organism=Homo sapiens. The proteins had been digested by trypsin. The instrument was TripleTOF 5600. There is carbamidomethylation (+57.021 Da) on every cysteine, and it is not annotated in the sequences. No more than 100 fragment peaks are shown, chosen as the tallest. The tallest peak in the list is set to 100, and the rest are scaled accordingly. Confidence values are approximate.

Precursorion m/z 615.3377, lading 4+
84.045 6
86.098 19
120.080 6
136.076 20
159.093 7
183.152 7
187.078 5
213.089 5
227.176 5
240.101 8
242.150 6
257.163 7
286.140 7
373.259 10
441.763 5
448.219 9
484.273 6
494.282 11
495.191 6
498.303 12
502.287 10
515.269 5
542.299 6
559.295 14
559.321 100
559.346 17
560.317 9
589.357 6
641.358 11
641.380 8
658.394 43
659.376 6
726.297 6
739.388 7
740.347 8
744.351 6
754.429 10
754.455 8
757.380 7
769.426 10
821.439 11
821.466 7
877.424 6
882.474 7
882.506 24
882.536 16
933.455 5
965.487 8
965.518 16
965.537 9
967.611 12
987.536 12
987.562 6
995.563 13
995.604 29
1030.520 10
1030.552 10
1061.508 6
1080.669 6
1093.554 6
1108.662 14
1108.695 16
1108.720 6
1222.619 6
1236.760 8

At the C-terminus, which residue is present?
R = arginine.

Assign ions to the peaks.
imm(E-H2O) 84.05, imm(L/I) 86.10, imm(Y) 136.08, b2 227.18, LQ internal 242.15, y2-NH3 257.16, VGE internal 286.14, y3 373.26, b7²⁺ 441.76, b8²⁺ 498.30, y5-NH3 542.30, y5 559.32, b5 641.36, y6 658.39, b6 754.46, y7 821.44, b7 882.51, y17-NH3²⁺ 965.49, y9 965.52, b8 995.60, y10 1093.55, b9 1108.66, y11 1222.62, b10 1236.76

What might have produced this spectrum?
LLREELQLLQEQGSYVGEVVR
Match probability: 0.99

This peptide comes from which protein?
26S proteasome regulatory subunit 8 (PSMC5, P62195), residues 58 to 78.

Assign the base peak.
The peak at m/z 559.321 is assigned to y5, which represents the last 5 residues (GEVVR), charge 1+.

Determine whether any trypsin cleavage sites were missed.
The enzyme failed to cut after R3, giving a count of 1.